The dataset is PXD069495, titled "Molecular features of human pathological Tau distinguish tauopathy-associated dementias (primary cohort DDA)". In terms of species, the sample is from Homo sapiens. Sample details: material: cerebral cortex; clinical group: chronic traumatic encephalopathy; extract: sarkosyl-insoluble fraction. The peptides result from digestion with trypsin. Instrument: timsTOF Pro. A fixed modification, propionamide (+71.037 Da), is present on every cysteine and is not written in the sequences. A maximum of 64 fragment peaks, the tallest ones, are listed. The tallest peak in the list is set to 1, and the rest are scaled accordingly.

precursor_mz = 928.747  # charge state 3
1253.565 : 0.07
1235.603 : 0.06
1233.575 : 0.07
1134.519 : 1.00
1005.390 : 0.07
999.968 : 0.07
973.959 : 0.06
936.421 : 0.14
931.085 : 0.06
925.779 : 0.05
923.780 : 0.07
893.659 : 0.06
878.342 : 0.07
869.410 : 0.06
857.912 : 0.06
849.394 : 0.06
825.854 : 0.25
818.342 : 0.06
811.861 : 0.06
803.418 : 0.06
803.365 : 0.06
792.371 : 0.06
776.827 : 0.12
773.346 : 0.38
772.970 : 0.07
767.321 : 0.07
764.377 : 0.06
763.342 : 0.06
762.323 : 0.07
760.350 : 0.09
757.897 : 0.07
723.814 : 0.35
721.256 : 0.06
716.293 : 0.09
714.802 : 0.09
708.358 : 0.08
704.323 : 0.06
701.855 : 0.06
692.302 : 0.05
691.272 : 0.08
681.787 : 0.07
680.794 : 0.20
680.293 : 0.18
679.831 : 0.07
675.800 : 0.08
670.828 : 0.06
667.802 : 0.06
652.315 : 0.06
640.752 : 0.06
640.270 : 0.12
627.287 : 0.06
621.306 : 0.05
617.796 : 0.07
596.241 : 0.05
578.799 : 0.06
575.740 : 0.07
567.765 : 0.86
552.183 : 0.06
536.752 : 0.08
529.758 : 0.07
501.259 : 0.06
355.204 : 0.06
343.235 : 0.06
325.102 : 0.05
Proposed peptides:
- KSDCGEWQWSVCVPTSGDCGLGTR [good]
Modified residues: only the fixed ones | Chemical formula: C116H178N34O40S3 | Calculated mass: 2783.2102 Da | Backbone bonds with an ion: 8 of 23 | Protein's organism: Homo sapiens | Observed mass: 2783.219 Da
Annotation: 1134.519: y11, 567.765: y11++, 825.854: b13++, 680.794: b11-NH3++, 680.293: b11-H2O++, 936.421: y9, 691.272: b6, 1233.575: y12, 767.321: b12-H2O++, 849.394: y8, 704.323: y13++, 792.371: y7, 596.241: b9++